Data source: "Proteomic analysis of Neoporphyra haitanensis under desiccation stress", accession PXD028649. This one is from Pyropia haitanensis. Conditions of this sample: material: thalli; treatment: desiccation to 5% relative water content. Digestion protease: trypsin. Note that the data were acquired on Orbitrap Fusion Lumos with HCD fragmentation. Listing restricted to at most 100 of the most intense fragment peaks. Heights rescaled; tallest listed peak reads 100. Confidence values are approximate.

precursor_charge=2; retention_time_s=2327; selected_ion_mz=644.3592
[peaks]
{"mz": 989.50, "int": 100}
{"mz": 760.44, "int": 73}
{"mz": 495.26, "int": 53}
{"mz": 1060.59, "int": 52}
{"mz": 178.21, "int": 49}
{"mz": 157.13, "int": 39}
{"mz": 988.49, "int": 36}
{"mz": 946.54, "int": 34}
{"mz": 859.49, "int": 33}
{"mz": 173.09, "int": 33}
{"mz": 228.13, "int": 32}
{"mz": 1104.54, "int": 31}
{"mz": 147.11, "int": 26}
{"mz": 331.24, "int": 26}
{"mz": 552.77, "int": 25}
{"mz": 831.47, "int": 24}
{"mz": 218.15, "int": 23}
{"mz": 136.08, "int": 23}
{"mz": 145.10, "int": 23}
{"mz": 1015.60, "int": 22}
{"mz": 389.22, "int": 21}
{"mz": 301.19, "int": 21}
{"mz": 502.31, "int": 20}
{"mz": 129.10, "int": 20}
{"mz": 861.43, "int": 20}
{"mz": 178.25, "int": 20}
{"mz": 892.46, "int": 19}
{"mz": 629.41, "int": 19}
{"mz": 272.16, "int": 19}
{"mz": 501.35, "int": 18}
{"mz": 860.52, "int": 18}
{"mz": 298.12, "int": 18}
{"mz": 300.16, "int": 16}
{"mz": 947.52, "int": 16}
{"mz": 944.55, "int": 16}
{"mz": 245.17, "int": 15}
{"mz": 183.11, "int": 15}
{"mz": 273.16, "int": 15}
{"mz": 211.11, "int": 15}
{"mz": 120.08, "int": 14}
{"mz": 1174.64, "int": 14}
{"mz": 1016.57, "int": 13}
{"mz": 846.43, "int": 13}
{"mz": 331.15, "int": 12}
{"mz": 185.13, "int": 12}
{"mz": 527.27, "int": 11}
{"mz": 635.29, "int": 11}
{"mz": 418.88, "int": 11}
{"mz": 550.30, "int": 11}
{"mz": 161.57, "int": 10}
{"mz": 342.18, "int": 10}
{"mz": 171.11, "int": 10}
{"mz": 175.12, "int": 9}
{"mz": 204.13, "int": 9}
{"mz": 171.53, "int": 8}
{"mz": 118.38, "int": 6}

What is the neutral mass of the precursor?
Using (m/z − 1.00728) × 2, the mass is 1286.704 Da.

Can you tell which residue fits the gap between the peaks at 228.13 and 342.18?
Difference 114.05, in line with asparagine (N) (residue mass 114.04).

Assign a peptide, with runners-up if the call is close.
INNSVMQAVLAK
Match probability: 0.99

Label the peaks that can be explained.
129.10	y1-H2O
147.11	y1
211.11	b2-NH3
218.15	y2
228.13	b2
331.15	internal-MQA
331.24	y3
342.18	b3
501.35	y5
629.41	y6
760.44	y7
859.49	y8
946.54	y9
1060.59	y10
1174.64	y11

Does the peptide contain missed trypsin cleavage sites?
No missed cleavages.

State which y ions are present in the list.
y1, y2, y3, y5, y6, y7, y8, y9, y10 and y11.